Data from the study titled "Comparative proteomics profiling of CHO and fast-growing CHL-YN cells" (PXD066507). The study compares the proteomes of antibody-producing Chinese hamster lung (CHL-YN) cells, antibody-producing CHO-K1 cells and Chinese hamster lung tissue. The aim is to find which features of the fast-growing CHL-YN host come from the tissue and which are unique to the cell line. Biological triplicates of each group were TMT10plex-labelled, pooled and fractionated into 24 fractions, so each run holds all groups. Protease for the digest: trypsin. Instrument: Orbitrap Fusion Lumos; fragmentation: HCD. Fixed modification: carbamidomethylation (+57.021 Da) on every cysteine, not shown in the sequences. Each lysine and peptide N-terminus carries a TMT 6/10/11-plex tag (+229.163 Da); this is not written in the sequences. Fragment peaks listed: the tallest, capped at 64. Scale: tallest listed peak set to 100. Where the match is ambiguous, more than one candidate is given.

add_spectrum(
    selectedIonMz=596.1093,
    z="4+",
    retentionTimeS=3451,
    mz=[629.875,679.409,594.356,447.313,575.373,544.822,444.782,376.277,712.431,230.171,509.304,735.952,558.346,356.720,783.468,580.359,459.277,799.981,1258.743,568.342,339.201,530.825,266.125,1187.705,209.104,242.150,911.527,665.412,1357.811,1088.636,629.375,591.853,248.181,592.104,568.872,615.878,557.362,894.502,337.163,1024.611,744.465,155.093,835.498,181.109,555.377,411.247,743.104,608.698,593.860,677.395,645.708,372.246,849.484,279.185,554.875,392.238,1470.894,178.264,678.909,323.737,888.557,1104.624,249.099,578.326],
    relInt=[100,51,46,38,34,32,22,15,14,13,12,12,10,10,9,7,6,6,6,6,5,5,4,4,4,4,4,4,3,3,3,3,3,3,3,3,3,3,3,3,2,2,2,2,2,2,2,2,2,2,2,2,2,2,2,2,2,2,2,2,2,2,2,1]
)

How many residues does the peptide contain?
The peptide is 16 residues long.

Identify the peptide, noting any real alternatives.
* SKVDEAVAVLQAHQAK	very strong

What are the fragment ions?
- internal-AH-CO, 181.109
- internal-AH, 209.104
- intact tag, 230.171
- internal-LQ, 242.150
- internal-HQ, 266.125
- internal-QAH, 337.163
- y4++, 356.720
- y1, 376.277
- y5++, 392.238
- b4++, 444.782
- y2, 447.313
- b5++, 509.304
- b6++, 544.822
- y3-H2O, 557.362
- y3-NH3, 558.346
- y3, 575.373
- prec-NH3++++, 591.853
- prec-NH3++++ isotope, 592.104
- b7++, 594.356
- b8++, 629.875
- b14+++, 645.708
- b9++, 679.409
- y4, 712.431
- b10++, 735.952
- y5, 783.468
- b11++, 799.981
- b12++, 835.498
- b4, 888.557
- y6-NH3, 894.502
- y6, 911.527
- y7, 1024.611
- b6, 1088.636
- b7, 1187.705
- b8, 1258.743
- b9, 1357.811
- b10, 1470.894